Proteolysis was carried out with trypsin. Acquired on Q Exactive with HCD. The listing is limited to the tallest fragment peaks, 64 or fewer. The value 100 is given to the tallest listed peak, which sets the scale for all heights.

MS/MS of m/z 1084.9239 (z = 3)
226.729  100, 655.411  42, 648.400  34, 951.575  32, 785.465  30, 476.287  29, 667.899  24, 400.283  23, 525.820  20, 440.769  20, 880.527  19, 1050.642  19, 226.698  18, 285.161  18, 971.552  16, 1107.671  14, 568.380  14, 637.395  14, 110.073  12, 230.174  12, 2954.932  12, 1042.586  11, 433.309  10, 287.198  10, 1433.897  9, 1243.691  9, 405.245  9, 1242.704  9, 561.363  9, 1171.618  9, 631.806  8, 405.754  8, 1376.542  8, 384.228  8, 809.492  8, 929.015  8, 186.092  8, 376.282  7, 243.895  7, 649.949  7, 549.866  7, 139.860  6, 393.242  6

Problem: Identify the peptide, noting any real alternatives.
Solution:
1. [TMT6plex]-GLPASPGAAVGQVVFTAEEAEAWHSQGK[TMT6plex] [secure]

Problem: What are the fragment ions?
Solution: Imm-H = 110.073 | int. GQ = 186.092 | intact tag = 230.174 | int. VGQ = 285.161 | b1+ = 287.198 | y1+ = 376.282 | y5-H2O++ = 384.228 | y5++ = 393.242 | b2+ = 400.283 | y2+ = 433.309 | y3+ = 561.363 | b4+ = 568.380 | b5-H2O+ = 637.395 | y4+ = 648.400 | b5+ = 655.411 | y5+ = 785.465 | b7+ = 809.492 | b8+ = 880.527 | b9+ = 951.575 | y6+ = 971.552 | y7+ = 1042.586 | b10+ = 1050.642 | b11+ = 1107.671 | y8+ = 1171.618

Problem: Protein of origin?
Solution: Pyruvate, phosphate dikinase 1, chloroplastic (PPDK, O23404), residues 485 to 512 (not unique: other genes encoding it, 3).

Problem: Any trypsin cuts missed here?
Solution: Missed sites: 0.